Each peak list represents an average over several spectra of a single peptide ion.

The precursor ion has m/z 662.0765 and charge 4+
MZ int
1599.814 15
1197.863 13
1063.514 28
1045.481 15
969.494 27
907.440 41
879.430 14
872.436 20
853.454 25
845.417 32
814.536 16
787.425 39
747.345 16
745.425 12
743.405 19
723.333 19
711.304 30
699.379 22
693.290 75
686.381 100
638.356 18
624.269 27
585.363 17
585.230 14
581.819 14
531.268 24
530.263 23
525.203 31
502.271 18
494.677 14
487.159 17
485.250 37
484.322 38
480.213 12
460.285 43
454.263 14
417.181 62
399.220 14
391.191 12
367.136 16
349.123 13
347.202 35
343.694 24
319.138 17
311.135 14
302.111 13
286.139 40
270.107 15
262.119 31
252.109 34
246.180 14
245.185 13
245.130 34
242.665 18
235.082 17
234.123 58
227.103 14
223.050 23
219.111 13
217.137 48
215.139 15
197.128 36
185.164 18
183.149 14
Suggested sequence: NHDTGVSPVFAGGVE(+43.99)YAITPEIATR 0.90
Mods: carboxylation on E15
Formula: C116H177N31O40
Backbone bonds with an ion: 9 of 24
Taxon: Escherichia coli
Fragment ions: b2-17 235.082; b2 252.109; y6^2+ 343.694; y3 347.202; b3-18 349.123; b3 367.136; y4 460.285; b5 525.203; b6 624.269; y6 686.381; b7-18 693.290; b7 711.304; y7 787.425

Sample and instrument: The analysed material came from Escherichia coli. The technique used to fragment the peptides was HCD.